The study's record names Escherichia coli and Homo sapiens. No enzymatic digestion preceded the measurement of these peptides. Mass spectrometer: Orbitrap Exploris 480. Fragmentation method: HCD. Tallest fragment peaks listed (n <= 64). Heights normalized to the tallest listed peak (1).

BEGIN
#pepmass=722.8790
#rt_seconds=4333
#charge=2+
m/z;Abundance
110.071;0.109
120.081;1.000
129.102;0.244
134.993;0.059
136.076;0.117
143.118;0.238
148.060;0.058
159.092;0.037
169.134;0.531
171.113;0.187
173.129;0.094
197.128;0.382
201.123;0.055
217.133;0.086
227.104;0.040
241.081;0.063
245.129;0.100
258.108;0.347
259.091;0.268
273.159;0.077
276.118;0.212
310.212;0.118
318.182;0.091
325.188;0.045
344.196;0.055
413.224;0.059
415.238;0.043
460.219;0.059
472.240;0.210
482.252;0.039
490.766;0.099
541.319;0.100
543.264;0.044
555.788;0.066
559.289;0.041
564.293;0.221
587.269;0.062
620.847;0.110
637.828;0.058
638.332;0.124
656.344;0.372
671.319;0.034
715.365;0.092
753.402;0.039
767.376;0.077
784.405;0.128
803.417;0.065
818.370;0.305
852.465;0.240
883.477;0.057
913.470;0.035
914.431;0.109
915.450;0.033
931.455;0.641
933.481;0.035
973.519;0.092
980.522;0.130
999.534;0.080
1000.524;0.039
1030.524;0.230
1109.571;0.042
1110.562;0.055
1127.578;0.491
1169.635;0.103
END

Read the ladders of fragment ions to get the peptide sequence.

The precursor has m/z 722.8790 and charge 2+, which gives a neutral mass of 1443.743 Da.

In the y series, reading runs from the C-terminus and begins at water plus a proton (19.018):
y1 148.060: +129.042 = E
y2 276.118: +128.058 = Q
y4 472.240: +196.122 = a gap, perhaps P + V
y5 587.269: +115.029 = D
y6 715.365: +128.096 = K
y7 818.370: +103.005 = C
y8 931.455: +113.085 = L/I
y9 1030.524: +99.069 = V
y10 1127.578: +97.054 = P
Step from the final y ion to the whole peptide (MH+): 317.17 = a gap of unknown composition

b ions: N-terminus first, starting mass one proton (1.007):
b2 171.113: +170.106 = a gap, perhaps A + V, or G + L/I
b3 318.182: +147.069 = F
b4 415.238: +97.056 = P
b? 973.519: +558.281 = a gap of unknown composition
b? 1169.635: +196.116 = a gap, perhaps P + V
From: last b ion; to: whole peptide (MH+ - H2O); difference: 257.11 = a gap, perhaps A + W, or E + Q

From these steps alone: (170.106 Da)FPVLCKD(196.116 Da)QE. L is written for L/I.

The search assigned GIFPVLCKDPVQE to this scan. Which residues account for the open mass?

Gap 170.106 -> GI (170.106)
Gap 196.116 -> PV (196.121)
The whole peptide comes to 1443.743 Da, against 1443.743 measured.

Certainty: confident, 99%
Peak identities: 120.08: F immonium, 143.12: a2, 148.06: y1, 169.13: int PV-28, 171.11: b2, 197.13: int PV, 217.13: int FP-28, 245.13: int FP, 258.11: y2-18, 259.09: y2-17, 276.12: y2, 310.21: int PVL, 318.18: b3, 325.19: int PVQ, 344.20: int FPV, 413.22: int PVLC, 415.24: b4, 460.22: int LCKD, 472.24: y4, 541.32: int PVLCK, 564.29: y10^2+, 587.27: y5, 637.83: y11^2+, 656.34: int PVLCKD, 715.37: y6, 818.37: y7, 914.43: y8-17, 931.46: y8, 973.52: b9, 1030.52: y9, 1109.57: y10-18, 1127.58: y10, 1169.64: b11